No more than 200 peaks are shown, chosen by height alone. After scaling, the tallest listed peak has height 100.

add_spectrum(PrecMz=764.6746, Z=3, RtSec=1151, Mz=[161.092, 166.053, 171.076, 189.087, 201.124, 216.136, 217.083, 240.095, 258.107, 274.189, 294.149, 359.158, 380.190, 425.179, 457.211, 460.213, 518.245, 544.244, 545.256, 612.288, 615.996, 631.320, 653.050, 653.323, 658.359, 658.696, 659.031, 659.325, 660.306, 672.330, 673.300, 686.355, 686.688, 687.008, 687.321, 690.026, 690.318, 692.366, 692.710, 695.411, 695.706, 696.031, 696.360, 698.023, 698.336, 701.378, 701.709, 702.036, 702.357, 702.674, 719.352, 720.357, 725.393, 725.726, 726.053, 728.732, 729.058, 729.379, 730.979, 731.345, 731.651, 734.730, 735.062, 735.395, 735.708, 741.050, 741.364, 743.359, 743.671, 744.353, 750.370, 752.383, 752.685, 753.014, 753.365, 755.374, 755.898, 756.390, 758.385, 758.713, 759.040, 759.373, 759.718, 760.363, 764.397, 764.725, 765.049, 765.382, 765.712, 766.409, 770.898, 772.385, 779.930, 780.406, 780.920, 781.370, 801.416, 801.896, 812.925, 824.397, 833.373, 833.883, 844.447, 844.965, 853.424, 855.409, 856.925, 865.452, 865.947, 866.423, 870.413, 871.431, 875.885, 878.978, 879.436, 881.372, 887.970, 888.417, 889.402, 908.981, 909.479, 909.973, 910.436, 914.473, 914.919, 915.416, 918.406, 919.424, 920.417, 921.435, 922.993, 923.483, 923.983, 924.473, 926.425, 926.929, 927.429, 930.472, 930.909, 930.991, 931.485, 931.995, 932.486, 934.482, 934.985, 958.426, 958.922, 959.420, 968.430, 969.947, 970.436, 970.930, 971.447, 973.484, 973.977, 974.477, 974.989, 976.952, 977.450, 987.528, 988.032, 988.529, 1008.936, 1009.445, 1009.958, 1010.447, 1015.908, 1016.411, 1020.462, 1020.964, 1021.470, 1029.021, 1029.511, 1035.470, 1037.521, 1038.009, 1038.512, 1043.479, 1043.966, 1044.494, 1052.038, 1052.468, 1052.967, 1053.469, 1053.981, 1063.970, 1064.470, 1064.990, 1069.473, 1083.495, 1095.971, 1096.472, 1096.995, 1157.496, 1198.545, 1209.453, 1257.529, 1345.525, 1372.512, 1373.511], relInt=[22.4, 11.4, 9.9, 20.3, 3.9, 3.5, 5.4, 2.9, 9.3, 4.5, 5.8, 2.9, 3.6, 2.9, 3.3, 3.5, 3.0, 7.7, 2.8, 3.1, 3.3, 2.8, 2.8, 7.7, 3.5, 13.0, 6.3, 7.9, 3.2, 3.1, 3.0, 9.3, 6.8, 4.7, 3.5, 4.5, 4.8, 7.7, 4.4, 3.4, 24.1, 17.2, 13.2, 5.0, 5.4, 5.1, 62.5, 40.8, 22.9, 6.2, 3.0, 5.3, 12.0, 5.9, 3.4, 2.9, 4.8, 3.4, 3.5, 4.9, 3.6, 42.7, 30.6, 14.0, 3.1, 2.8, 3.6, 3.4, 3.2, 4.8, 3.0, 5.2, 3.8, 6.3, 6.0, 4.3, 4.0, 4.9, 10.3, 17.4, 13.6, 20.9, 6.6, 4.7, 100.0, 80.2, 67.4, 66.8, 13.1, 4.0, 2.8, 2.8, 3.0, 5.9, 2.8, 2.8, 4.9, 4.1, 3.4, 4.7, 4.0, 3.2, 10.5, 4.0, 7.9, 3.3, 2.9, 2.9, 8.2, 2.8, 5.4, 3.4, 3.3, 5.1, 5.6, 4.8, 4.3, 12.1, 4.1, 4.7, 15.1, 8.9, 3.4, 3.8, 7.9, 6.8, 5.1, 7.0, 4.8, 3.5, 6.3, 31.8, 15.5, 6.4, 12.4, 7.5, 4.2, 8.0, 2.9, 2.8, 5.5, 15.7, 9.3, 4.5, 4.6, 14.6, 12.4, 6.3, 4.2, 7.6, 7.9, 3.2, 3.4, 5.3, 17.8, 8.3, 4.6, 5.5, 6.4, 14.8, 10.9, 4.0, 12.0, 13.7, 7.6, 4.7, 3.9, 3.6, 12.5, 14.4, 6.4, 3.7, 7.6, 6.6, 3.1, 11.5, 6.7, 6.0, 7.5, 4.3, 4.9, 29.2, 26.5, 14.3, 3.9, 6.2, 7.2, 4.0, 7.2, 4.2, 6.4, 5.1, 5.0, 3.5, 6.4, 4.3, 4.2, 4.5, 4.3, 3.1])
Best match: TSSTSYNRGDSTFESKSYKM[Oxidation]
Certainty: 0.99
Close rivals: none found
Modifications: oxidation on M20 | Mass error: +0.3 ppm | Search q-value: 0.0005 | Measured neutral mass: 2291.002 Da | Order taken from the database: N7-D10, S11-T12
Fragment annotation: 161.09 = a2, 166.05 = y1, 171.08 = b2-H2O, 189.09 = b2, 258.11 = b3-H2O, 294.15 = y2, 359.16 = b4-H2O, 380.19 = y6(2+), 457.21 = y3, 518.25 = y8(2+), 544.24 = y4, 612.29 = y10(2+), 672.33 = y5, 741.36 = y6-H2O, 759.37 = y6, 833.37 = y14(2+), 870.41 = y7-H2O, 888.42 = y7, 914.92 = y15(2+), 915.42 = y15(2+) M+1, 918.41 = b17(2+), 926.43 = y16-CH4SO(2+), 926.93 = y16-CH4SO(2+) M+1, 927.43 = y16-CH4SO(2+) M+2, 958.43 = y16(2+), 958.92 = y16(2+) M+1, 959.42 = y16(2+) M+2, 976.95 = y17-CH4SO(2+), 977.45 = y17-CH4SO(2+) M+1, 1008.94 = y17(2+), 1009.45 = y17(2+) M+1, 1020.46 = y18-CH4SO(2+), 1020.96 = y18-CH4SO(2+) M+1, 1021.47 = y18-CH4SO(2+) M+2, 1035.47 = y8, 1043.48 = y18-H2O(2+), 1043.97 = y18-NH3(2+), 1052.47 = y18(2+), 1052.97 = y18(2+) M+1, 1053.47 = y18(2+) M+2, 1063.97 = b19(2+), 1064.47 = b19(2+) M+1, 1069.47 = b10, 1095.97 = y19(2+), 1096.47 = y19(2+) M+1, 1257.53 = b12

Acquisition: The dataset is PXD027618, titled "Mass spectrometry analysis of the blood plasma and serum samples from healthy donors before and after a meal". The biological source of the sample is Homo sapiens. Digestion protocol: none (no protease). Measurements were performed with Q Exactive HF as the instrument.